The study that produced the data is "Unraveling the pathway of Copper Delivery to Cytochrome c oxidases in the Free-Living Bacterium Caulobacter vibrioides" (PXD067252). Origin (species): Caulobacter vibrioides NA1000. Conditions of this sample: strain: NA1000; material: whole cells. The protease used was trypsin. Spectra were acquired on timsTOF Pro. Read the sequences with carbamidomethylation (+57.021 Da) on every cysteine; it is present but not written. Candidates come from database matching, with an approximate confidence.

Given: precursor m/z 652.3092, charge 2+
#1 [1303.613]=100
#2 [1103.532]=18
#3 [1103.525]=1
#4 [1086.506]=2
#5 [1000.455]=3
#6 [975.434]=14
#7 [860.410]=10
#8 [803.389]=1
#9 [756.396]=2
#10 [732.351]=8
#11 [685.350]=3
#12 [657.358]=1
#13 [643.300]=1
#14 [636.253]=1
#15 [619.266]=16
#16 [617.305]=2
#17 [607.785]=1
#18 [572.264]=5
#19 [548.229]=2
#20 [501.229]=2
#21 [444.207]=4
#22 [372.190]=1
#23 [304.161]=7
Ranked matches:
#1 AEKDGAIAEDER, probability 99%
Error: -1.0 ppm
Bond coverage: 8 of 11
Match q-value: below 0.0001
Observed mass: 1302.604 Da
Residues whose order the peaks leave open: A1-E2, E9-D10, E11-R12
What each peak is:
304.161,y2
372.190,int KDGA
444.207,b4
501.229,b5
548.229,y4
572.264,b6
607.785,y11-H2O²⁺
619.266,y5
643.300,prec-H2O²⁺
657.358,a7
685.350,b7
732.351,y6
803.389,y7
860.410,y8
975.434,y9
1000.455,b10
1086.506,y10-NH3
1103.532,y10
1303.613,prec